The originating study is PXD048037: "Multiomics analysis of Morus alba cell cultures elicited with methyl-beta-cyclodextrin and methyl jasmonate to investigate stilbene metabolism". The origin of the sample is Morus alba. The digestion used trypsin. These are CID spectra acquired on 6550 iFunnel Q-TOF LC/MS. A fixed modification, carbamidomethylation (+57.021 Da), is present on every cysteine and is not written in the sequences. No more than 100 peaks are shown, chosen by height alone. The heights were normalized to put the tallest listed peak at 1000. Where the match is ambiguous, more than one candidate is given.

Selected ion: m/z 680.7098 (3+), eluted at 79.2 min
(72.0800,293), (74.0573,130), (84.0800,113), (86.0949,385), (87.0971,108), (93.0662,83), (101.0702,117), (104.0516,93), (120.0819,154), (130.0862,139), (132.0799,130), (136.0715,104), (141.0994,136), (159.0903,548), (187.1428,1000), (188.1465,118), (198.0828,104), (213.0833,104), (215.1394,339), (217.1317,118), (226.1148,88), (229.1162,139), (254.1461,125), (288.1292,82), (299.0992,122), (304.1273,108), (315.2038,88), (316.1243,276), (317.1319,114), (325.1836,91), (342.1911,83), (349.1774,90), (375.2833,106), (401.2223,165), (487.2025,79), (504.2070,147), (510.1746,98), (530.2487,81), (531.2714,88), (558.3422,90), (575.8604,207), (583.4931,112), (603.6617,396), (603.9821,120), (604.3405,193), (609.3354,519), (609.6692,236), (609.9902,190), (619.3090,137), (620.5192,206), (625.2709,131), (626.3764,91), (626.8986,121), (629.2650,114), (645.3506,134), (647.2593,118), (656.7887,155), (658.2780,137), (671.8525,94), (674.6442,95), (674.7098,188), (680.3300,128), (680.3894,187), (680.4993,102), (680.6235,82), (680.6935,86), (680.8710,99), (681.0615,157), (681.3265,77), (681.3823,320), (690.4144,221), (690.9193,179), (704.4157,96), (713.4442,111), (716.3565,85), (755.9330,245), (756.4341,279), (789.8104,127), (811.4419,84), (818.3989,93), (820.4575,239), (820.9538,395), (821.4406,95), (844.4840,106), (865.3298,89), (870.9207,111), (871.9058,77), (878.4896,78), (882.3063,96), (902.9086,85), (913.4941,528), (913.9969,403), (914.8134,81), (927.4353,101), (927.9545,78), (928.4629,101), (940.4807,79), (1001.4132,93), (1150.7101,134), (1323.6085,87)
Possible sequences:
  TLWEMQTPQVIKPDLLK 99%
Modified residues: none
Bonds covered: 8 of 16
Marked peaks: y3(2+) at 187.14, imm(W) at 159.09, y15(2+) at 913.49, y15(3+) at 609.34, y15(2+) isotope at 914.00, y14(2+) isotope at 820.95, imm(L/I) at 86.09, b2 at 215.14, imm(V) at 72.08, y13(2+) isotope at 756.43, y13(2+) at 755.93, y14(2+) at 820.46, y15(3+) isotope at 609.67, y12(2+) at 690.41, y10(2+) at 575.86, p-H2O(3+) at 674.71, y12(2+) isotope at 690.92, b3 at 401.22, y1-NH3 at 130.09, y10 at 1150.71, imm(Q) at 101.07, imm(K-NH3) at 84.08, y6 at 713.44, imm(M) at 104.05, y11(2+) at 626.38, int PQV at 325.18, y14-H2O(2+) at 811.44, b4 at 530.25